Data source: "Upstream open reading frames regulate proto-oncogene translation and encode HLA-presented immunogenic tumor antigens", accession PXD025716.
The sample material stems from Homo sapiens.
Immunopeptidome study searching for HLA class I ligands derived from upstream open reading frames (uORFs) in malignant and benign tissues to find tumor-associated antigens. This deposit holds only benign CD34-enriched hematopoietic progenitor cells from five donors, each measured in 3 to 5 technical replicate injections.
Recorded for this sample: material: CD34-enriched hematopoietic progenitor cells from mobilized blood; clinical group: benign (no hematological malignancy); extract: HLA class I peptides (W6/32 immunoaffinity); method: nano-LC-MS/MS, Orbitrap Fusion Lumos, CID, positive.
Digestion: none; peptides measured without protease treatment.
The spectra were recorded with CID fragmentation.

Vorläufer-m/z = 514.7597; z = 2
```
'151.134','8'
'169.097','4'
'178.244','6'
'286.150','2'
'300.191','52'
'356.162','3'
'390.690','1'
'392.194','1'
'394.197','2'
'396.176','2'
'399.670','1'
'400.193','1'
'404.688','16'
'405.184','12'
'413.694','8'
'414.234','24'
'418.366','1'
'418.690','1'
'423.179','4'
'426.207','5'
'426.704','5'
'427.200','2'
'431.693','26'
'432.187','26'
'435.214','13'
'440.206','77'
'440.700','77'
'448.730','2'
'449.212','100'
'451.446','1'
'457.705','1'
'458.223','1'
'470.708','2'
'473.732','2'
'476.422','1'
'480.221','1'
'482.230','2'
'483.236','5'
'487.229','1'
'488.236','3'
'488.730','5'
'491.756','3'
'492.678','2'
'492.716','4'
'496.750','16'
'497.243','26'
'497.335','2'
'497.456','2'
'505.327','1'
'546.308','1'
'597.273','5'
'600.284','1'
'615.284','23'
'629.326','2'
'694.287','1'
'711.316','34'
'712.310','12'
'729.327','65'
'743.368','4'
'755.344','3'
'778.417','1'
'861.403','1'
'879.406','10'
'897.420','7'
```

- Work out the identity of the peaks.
  - b8++, 449.212
- b8-H2O++, 440.206
- b8-NH3++, 440.700
- b6, 729.327
- y3, 300.191
- b6-H2O, 711.316
- y4, 414.234
- b5, 615.284
- b7-H2O++, 404.688
- b7-NH3++, 405.184
- b8-H2O, 879.406
- b7++, 413.694
- b8, 897.420
- b5-H2O, 597.273
- internal PA, 169.097
- y7, 743.368
- b6-H2O++, 356.162
- b2, 286.150
- y6, 629.326
- b3, 400.193
- b4, 487.229

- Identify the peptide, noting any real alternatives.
  1) ERNSQNPAL [99%]

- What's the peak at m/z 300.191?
  The signal at m/z 300.191 corresponds to y3, namely the last 3 residues (PAL), charge 1+.

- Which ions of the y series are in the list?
  y3, y4, y6 and y7.

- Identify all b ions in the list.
  b2, b3, b4, b5, b6, b7 and b8.